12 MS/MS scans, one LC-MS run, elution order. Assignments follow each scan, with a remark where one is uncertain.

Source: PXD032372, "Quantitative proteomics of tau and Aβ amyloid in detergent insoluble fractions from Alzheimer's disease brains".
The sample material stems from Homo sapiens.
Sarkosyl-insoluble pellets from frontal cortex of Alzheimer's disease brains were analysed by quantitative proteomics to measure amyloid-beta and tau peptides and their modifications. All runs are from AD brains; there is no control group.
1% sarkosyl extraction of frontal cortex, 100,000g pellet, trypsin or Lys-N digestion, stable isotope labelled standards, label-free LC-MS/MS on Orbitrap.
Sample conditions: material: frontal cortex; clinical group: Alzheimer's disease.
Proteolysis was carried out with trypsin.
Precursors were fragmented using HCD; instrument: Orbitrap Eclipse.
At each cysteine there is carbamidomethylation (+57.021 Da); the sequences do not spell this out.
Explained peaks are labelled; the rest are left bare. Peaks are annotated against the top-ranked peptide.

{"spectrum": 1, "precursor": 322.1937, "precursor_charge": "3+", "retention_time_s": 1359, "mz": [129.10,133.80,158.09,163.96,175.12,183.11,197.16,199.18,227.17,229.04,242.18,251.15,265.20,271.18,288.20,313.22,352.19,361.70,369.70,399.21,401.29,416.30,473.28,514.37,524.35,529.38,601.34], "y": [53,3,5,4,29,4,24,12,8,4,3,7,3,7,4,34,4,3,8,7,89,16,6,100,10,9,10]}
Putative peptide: not identified

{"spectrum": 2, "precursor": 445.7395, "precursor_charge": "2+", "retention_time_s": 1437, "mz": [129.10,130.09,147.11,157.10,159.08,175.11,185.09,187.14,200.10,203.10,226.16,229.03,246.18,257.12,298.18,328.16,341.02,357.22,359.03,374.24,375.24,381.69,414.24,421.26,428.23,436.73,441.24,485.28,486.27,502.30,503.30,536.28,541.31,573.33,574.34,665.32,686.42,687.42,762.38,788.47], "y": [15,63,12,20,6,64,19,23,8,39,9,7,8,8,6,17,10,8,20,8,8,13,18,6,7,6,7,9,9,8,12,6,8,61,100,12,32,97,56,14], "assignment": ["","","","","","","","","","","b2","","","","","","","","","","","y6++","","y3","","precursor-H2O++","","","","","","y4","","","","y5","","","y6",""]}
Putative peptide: KPEDFVR [0.65] / something unlisted [0.35]
Further peaks fit a co-eluting peptide: TTIAQQVK (2+, m/z 444.76): y1 147.11, b2 203.10, y2 246.18, y3 374.24, y4 502.30, y5 573.33, y6 686.42

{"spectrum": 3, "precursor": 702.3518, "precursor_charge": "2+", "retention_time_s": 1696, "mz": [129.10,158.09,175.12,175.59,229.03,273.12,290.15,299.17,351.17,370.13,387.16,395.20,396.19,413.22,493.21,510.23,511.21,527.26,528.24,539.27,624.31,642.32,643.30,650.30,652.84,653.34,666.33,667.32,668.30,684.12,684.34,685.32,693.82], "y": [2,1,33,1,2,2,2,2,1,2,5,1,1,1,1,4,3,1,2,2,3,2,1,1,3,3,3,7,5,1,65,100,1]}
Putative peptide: none found

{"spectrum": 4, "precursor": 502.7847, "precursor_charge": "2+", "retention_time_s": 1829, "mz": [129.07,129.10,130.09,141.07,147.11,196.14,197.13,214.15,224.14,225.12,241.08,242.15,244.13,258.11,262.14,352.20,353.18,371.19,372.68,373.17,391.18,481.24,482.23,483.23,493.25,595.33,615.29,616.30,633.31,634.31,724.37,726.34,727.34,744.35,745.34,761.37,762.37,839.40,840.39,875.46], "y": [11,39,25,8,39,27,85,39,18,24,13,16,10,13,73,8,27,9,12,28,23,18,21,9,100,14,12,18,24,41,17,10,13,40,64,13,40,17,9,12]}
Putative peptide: not identified

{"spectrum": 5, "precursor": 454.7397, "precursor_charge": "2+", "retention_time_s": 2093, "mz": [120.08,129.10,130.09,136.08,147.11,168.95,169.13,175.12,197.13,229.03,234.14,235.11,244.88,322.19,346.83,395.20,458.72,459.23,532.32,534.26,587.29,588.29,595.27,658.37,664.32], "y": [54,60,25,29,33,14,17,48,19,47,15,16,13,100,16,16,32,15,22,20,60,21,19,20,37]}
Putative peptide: no confident match

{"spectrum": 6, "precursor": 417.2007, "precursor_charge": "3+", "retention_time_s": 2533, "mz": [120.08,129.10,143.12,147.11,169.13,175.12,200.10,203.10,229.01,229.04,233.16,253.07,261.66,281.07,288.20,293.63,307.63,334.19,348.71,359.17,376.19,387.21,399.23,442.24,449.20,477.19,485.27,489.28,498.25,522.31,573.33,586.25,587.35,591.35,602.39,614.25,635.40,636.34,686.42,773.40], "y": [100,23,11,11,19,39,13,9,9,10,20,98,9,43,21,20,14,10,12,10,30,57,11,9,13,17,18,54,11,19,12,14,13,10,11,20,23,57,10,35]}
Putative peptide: unassigned

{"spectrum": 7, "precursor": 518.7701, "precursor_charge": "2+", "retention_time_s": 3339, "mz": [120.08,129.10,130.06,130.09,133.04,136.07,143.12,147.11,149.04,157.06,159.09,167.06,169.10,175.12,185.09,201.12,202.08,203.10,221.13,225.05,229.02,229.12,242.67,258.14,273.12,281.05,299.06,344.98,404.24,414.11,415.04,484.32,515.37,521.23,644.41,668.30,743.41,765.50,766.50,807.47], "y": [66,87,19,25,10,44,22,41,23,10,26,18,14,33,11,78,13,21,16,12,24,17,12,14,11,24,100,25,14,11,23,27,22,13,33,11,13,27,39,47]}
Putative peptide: no peptide assigned

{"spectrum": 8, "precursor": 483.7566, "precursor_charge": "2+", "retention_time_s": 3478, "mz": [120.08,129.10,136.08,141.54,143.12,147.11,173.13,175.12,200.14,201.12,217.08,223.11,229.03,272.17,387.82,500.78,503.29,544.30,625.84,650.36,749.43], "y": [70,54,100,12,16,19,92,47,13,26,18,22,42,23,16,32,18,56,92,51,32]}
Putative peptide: unidentified

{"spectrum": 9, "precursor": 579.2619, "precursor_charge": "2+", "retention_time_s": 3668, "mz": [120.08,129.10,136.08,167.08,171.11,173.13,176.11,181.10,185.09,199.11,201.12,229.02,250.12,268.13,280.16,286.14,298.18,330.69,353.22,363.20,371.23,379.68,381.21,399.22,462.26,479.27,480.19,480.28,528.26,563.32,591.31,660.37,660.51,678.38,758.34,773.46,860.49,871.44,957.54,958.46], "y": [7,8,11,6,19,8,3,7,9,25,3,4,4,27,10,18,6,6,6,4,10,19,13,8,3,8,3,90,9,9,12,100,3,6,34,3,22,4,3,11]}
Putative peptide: none found

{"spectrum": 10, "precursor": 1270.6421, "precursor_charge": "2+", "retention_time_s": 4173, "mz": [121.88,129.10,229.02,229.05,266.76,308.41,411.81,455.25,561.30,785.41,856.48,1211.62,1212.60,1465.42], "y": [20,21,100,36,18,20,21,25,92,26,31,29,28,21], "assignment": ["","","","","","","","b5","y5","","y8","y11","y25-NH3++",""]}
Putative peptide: VVNAAIATASSASGEPEEPVVPSTTR [0.60] / something unlisted [0.40]

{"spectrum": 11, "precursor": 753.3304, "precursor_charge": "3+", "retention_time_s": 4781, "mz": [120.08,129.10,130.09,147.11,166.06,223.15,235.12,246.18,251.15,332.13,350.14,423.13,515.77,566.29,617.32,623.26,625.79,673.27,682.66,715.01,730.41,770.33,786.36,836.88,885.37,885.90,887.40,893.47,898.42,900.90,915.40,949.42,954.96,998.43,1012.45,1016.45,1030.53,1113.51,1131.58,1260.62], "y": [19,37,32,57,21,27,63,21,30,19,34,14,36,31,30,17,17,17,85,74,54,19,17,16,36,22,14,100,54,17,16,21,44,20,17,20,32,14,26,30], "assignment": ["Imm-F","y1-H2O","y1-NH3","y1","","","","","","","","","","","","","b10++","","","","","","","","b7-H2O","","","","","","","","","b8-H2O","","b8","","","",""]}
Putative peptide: EMFGYM[Oxidation]KLHPEDFPEEDK [0.30] / EM[Oxidation]FGYMKLHPEDFPEEDK [0.05] / something unlisted [0.65]

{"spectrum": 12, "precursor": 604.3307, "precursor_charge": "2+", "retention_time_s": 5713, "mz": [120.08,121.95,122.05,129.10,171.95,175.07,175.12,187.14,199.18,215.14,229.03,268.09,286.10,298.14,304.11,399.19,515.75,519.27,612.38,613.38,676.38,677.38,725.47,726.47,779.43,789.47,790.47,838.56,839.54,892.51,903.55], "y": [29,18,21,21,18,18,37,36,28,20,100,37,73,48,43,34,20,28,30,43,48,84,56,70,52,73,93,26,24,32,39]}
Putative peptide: unidentified